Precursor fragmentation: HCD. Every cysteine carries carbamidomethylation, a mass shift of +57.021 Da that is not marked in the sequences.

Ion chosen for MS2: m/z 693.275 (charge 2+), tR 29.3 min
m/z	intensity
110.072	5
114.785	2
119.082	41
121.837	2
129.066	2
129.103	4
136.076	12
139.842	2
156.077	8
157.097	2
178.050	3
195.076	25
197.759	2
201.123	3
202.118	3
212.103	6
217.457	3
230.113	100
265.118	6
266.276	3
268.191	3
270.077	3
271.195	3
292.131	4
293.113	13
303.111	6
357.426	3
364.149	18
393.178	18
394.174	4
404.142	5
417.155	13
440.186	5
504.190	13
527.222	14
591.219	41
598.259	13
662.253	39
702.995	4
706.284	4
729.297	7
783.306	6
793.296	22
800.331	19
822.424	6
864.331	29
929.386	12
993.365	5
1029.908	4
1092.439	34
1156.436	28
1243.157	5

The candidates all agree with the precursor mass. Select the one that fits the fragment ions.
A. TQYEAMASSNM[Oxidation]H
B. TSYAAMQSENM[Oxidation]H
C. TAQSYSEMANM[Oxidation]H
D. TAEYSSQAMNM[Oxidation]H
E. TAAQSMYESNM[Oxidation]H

It is A, TQYEAMASSNM[Oxidation]H.

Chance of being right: 99%
Fragment assignments:
immonium H	110.07
immonium Y	136.08
y1	156.08
a2	202.12
b2-H2O	212.10
b2	230.11
internal YE-CO	265.12
internal QY	292.13
internal YE	293.11
y2	303.11
internal YEA	364.15
b3	393.18
y3	417.16
y4-CH4SO	440.19
y4	504.19
y5-CH4SO	527.22
y5	591.22
y6-CH4SO	598.26
y6	662.25
b6-H2O	706.28
y7-CH4SO	729.30
y7	793.30
y8-CH4SO	800.33
y8	864.33
y9	993.37
y10-CH4SO	1092.44
y10	1156.44